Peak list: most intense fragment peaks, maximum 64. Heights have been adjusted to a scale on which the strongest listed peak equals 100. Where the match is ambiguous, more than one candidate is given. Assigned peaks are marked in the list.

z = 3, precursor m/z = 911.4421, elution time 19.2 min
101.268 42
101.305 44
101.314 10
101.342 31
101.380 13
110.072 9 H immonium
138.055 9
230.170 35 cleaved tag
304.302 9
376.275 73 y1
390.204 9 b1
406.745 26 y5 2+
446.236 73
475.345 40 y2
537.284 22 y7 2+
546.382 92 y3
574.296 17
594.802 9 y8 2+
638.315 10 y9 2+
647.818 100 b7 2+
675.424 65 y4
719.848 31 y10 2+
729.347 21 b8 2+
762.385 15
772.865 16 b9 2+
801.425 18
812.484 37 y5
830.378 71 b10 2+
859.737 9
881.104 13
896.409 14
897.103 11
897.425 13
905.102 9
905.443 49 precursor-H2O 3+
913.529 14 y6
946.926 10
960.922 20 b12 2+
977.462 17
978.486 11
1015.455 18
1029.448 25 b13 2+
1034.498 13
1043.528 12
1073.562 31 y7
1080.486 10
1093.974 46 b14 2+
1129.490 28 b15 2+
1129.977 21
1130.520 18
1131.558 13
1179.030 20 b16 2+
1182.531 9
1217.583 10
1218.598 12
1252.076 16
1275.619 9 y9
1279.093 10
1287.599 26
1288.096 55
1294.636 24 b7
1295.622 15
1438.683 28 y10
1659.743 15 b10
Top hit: [TMT6plex]-C[Carbamidomethyl]GK[TMT6plex]C[Carbamidomethyl]NTDYSDC[Carbamidomethyl]THEAVK[TMT6plex]
Confidence in the match: 0.99
Other candidates: n/a
Mods: a TMT 6/10/11-plex tag on the N-terminus, carbamidomethylation on C1, a TMT 6/10/11-plex tag on K3, carbamidomethylation on C4, carbamidomethylation on C11 and a TMT 6/10/11-plex tag on K17; Explained intensity: 60%; Backbone bonds with an ion: 11 of 16

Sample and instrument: The sample analysed here came from Rattus norvegicus. Experimental condition: material: adenohypophysis; multiplexed conditions: negative control and GnRH (gonadorelin) treated. Digestion of the proteins employed trypsin. Acquired on Q Exactive HF with HCD.